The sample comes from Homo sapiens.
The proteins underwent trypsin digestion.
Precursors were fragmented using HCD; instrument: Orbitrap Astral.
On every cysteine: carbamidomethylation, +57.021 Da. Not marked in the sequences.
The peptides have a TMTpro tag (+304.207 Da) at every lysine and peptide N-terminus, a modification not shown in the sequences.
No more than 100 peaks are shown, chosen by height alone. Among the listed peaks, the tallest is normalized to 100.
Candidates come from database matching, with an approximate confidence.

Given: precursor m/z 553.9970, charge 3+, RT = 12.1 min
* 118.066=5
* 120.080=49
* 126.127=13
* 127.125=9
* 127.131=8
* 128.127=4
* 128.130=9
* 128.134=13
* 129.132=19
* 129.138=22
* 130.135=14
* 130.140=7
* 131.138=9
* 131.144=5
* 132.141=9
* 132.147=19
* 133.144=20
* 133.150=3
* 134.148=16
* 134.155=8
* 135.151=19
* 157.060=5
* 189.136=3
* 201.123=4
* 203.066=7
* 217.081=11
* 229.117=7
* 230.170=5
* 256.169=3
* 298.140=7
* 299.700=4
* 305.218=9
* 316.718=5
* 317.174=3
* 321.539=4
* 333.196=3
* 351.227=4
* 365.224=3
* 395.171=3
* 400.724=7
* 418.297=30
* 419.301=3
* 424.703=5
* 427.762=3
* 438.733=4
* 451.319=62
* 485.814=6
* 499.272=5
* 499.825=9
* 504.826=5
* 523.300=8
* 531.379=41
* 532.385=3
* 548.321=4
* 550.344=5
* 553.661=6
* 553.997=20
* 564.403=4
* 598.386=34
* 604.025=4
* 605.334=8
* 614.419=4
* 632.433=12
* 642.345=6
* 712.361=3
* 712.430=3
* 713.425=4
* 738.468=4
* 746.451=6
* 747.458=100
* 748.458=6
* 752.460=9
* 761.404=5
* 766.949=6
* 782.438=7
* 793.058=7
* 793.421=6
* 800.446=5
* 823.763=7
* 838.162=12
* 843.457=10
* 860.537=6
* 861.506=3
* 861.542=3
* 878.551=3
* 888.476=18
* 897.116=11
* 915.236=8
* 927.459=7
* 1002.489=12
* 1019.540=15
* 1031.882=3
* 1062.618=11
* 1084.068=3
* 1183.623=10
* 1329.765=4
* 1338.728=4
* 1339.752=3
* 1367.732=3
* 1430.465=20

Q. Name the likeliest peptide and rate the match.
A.
#1 LITDISDFK	very high, 99%

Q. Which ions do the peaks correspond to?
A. 120.080 -> Imm-F, 126.127 -> tag reporter, 127.125 -> tag reporter, 127.131 -> tag reporter, 128.127 -> tag reporter, 128.130 -> tag reporter, 128.134 -> tag reporter, 129.132 -> tag reporter, 129.138 -> tag reporter, 130.135 -> tag reporter, 130.140 -> tag reporter, 131.138 -> tag reporter, 131.144 -> tag reporter, 132.141 -> tag reporter, 132.147 -> tag reporter, 133.144 -> tag reporter, 133.150 -> tag reporter, 134.148 -> tag reporter, 134.155 -> tag reporter, 135.151 -> tag reporter, 201.123 -> int(IS), 203.066 -> int(SD), 217.081 -> int(TD), 229.117 -> int(DI), 299.700 -> y2²⁺, 400.724 -> y4²⁺, 418.297 -> b1, 419.301 -> b1 M+1, 451.319 -> y1, 531.379 -> b2, 532.385 -> b2 M+1, 548.321 -> precursor-NH3³⁺, 553.997 -> precursor³⁺, 598.386 -> y2, 614.419 -> b3-H2O, 632.433 -> b3, 713.425 -> y3, 747.458 -> b4, 748.458 -> b4 M+1, 782.438 -> y4-H2O, 800.446 -> y4, 860.537 -> b5, 861.542 -> b5 M+1, 1062.618 -> b7

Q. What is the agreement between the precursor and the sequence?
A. Theoretical m/z 553.9986; mass error -2.9 ppm.